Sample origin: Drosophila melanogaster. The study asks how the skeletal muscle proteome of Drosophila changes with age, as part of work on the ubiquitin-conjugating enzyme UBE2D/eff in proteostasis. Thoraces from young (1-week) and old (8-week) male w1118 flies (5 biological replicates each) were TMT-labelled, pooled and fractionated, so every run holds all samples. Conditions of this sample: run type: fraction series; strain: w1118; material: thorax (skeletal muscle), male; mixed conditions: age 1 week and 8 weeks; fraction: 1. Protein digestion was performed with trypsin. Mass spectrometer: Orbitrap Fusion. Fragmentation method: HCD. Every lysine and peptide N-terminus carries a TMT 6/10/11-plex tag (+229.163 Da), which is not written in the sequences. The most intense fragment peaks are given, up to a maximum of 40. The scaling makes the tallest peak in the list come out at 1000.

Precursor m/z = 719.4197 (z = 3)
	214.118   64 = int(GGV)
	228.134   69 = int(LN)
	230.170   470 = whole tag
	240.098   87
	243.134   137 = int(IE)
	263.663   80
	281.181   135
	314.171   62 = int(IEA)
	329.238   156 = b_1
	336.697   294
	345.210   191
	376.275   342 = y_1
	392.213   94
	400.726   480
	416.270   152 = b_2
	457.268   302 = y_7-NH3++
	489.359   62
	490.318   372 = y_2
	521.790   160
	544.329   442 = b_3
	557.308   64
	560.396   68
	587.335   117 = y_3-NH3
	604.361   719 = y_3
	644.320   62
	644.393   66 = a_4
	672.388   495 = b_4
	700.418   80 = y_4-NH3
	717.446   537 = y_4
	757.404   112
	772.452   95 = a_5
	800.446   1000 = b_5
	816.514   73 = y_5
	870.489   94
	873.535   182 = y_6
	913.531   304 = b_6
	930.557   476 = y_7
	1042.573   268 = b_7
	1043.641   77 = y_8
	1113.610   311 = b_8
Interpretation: VSQQQIEAIGGVLNNK - confident
Mods: only the fixed ones
Calculated mass: 2155.2367 Da
Backbone bonds with an ion: 15 of 15
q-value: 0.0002
Source protein: Deoxyhypusine hydroxylase (nero, Q9V9U4)
Residues: 2-17
Neutral mass: 2155.237 Da
Residues the ladder does not order: none